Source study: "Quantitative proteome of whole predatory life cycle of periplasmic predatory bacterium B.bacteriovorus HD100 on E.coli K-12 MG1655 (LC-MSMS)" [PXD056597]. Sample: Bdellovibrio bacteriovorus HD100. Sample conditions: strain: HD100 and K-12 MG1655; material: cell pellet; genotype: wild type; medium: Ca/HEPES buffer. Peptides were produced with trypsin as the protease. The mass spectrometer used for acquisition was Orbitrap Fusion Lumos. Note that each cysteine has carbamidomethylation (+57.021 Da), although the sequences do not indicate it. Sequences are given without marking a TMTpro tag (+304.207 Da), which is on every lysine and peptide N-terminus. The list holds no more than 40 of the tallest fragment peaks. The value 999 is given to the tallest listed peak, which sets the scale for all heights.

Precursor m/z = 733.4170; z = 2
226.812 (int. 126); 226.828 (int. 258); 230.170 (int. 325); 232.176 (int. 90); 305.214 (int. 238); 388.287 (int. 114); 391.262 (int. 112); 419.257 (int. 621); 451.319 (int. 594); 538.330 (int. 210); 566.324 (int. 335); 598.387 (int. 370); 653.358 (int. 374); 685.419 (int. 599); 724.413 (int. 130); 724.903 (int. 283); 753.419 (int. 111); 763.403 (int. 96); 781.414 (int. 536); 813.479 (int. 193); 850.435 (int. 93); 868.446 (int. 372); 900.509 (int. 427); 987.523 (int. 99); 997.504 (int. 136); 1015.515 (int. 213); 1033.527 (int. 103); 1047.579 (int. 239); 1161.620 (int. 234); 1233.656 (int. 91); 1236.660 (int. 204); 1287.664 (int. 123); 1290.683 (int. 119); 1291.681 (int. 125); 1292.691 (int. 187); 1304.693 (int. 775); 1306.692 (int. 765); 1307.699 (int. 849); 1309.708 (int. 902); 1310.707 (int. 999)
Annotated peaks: 451.319: y1; 598.387: y2; 685.419: y3; 813.479: y4; 900.509: y5; 1047.579: y6; 419.257: b1; 566.324: b2; 653.358: b3; 781.414: b4; 868.446: b5; 1015.515: b6; 763.403: b4-H2O; 850.435: b5-H2O; 997.504: b6-H2O; 391.262: a1; 538.330: a2; 753.419: a4; 987.523: a6; 724.413: parent-H2O 2+; 724.903: parent-NH3 2+; 305.214: cleaved tag
Shortlist:
- NFSQSFK | 0.99
Modifications: only the fixed ones
Monoisotopic mass: 1464.8222 Da
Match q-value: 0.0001
Neutral mass: 1464.819 Da